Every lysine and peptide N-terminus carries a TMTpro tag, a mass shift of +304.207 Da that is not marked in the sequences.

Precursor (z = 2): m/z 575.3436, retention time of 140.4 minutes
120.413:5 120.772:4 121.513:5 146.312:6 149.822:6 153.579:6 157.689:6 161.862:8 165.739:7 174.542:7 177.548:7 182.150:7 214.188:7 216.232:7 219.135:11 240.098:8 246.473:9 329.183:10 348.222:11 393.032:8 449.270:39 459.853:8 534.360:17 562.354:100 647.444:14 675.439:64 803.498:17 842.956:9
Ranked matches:
  GSLLQQSL - almost certain, 98%
Chemical formula: C44[13C]7H89N11[15N]2O16 | Calculated mass: 1148.6726 Da | Bond coverage: 5 of 7 | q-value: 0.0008 | From protein: Mitochondrial import inner membrane translocase subunit Tim23 (Timm23, Q9WTQ8) | Precursor neutral mass: 1148.673 Da | Order not fixed by the main ion series: G1-S2, S7-L8
Peaks accounted for:
219.135,y(2)+
329.183,y(3)-H2O+
449.270,b(2)+
534.360,a(3)+
562.354,b(3)+
647.444,a(4)+
675.439,b(4)+
803.498,b(5)+

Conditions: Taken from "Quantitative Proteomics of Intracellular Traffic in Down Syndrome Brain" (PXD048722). The specimen is from Mus musculus. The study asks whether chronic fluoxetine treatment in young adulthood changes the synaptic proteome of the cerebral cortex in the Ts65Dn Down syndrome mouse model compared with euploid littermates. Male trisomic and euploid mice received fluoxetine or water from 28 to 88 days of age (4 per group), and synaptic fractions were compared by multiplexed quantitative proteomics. Experimental condition: strain: Ts65Dn x B6C3F1 offspring; material: cerebral cortex synaptic fraction; extract: Triton-insoluble synaptic fraction. Protease used: trypsin. Acquisition instrument: Orbitrap Fusion.